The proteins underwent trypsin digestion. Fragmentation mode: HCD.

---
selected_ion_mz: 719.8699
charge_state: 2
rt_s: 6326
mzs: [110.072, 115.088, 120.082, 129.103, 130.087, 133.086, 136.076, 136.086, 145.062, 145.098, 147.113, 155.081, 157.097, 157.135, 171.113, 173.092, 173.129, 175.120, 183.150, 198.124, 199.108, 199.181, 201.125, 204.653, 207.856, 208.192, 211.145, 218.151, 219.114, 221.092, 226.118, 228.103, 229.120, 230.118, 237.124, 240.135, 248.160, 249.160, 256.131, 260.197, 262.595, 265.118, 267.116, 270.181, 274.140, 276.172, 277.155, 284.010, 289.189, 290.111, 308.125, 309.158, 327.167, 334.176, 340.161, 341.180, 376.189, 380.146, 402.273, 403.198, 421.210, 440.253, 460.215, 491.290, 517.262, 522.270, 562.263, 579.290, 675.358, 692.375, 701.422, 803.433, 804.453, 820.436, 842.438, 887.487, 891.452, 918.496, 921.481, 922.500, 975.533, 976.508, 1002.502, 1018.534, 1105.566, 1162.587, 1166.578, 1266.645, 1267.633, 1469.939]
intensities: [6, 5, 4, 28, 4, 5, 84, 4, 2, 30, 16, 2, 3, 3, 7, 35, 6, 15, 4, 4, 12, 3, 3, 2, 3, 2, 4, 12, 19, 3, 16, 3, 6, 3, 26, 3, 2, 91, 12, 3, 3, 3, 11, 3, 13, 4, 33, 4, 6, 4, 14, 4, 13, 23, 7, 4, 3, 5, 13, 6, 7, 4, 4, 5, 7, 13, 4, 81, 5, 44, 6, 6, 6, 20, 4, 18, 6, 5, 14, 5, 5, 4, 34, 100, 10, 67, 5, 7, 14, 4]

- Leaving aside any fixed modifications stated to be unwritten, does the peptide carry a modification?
  Nope.

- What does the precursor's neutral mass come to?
  Take the m/z, subtract 1.00728, multiply what remains by 2, and you get 1437.725 Da.

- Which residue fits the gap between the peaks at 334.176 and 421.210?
  The step is 87.034; serine (S) has residue mass 87.032 and matches it.

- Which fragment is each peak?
  - 136.076: imm Y
- 145.062: int GS
- 155.081: int GP
- 171.113: int IG
- 175.120: y1
- 199.108: int PT
- 221.092: int YG
- 249.160: a2
- 277.155: b2
- 308.125: int YGS
- 309.158: int PTQ-18
- 327.167: int PTQ
- 334.176: b3
- 403.198: b4-18
- 421.210: b4
- 440.253: int PTQI
- 522.270: y4
- 562.263: y5-17
- 579.290: y5
- 692.375: y6
- 820.436: y7
- 842.438: b8-18
- 921.481: y8
- 1018.534: y9
- 1105.566: y10
- 1162.587: y11

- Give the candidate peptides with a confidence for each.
  1. LYGSPTQIGPSYR [secure]

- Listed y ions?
  y1, y4, y5, y6, y7, y8, y9, y10 and y11.

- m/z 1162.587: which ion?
  The identity of the m/z 1162.587 peak is y11: the last 11 residues (GSPTQIGPSYR), charge 1+.

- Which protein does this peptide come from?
  Putative Polycomb group protein ASXL2 (ASXL2, Q76L83), residues 1316 to 1328.